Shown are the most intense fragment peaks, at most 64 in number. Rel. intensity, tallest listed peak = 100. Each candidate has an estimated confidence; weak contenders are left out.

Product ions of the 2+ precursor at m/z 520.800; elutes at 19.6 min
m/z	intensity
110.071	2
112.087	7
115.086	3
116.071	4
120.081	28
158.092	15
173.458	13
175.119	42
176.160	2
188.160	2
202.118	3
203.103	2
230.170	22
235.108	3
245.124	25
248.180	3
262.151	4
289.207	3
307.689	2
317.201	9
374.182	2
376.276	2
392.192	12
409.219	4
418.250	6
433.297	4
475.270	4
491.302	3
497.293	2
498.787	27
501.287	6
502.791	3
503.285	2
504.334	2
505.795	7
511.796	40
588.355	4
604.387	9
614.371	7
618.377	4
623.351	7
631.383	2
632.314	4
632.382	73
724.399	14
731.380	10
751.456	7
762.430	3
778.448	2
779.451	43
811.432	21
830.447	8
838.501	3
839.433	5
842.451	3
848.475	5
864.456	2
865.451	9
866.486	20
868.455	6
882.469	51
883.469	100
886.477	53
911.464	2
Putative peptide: [TMT6plex]-STTLFSR [90%]
Modifications: a TMT 6/10/11-plex tag on the N-terminus
Chemical formula: C43[13C]4H78N11[15N]O14
Theoretical neutral mass: 1039.5865 Da
Bond coverage: 5 of 6
From protein: ATP-citrate synthase (ACLY, P53396)
Protein positions: 489-495
Neutral mass: 1039.585 Da
Order not shown by the fragments: T3-L4
Fragment assignments: y1 +R (175.119), y2 +S (262.151), y3 +F (409.219), y5 +TL (623.351), y6 +T (724.399), b1 +[TMT6plex]-S (317.201), b2 +T (418.250), b4 +TL (632.382), b5 +F (779.451), b6 +S (866.486), y1-NH3 (158.092), y2-NH3 (245.124), y3-NH3 (392.192), b3-H2O (501.287), b4-H2O (614.371), b6-H2O (848.475), a1 (289.207), a3 (491.302), a4 (604.387), a5 (751.456), precursor-H2O²⁺ (511.796), internal-TT (203.103), internal-FS (235.108), R-NH3 immonium (112.087), F immonium (120.081), cleaved tag (230.170)

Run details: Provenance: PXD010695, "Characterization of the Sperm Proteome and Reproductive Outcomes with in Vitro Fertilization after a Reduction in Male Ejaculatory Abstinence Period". Taxonomy: Homo sapiens. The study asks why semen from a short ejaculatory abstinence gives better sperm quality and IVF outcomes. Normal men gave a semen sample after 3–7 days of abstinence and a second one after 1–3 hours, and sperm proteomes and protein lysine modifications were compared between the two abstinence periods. Experimental condition: material: sperm from semen; clinical group: normal. Proteins were cut into peptides with trypsin. Spectra were recorded on Orbitrap Fusion using HCD fragmentation.